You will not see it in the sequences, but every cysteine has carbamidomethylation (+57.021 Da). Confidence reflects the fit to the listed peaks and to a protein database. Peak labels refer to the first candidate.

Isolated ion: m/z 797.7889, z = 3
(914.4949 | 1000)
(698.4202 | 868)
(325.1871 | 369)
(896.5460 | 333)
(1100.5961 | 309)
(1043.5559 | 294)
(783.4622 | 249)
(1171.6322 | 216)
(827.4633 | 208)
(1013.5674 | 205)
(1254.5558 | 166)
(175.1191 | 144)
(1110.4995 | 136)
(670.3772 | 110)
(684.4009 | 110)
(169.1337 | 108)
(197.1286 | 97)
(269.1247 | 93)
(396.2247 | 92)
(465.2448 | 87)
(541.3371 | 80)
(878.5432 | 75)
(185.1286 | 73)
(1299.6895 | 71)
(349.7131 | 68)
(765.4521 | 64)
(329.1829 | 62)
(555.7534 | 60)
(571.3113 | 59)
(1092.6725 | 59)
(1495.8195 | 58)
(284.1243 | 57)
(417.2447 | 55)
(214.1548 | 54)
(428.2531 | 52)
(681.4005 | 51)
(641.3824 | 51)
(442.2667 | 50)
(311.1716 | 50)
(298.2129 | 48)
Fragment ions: [(175.1191, "y1"), (417.2447, "y3"), (698.4202, "y6"), (349.7131, "y6^2"), (827.4633, "y7"), (914.4949, "y8"), (1013.5674, "y9"), (1100.5961, "y10"), (1171.6322, "y11"), (1299.6895, "y12"), (1495.8195, "y14"), (428.2531, "b5"), (541.3371, "b6"), (670.3772, "b7"), (783.4622, "b8"), (896.5460, "b9"), (1092.6725, "b11"), (681.4005, "y6-NH3"), (765.4521, "b8-H2O"), (878.5432, "b9-H2O"), (169.1337, "internal PV-CO"), (185.1286, "internal AL"), (197.1286, "internal PV"), (298.2129, "internal ALL"), (325.1871, "internal PVQ"), (329.1829, "internal GVTA"), (396.2247, "internal PVQA")]
Candidates:
  VGVTALELLPVQASVSEPALLER (confidence 99%)
Modified residues: none
Calculated mass: 2390.3421 Da
Error: +1.2 ppm
Matched intensity: 80%
Bond coverage: 14 of 22
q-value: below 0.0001
Protein's organism: Frankia alni
Residues whose order the peaks leave open: V1-A5, P10-V11, P18-L20, L21-E22

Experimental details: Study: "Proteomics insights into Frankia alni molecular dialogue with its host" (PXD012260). The sample was obtained from Frankia alni ACN14a. Recorded for this sample: strain: ACN14a. Protein digestion was performed with trypsin. Measurements were performed with Q Exactive as the instrument.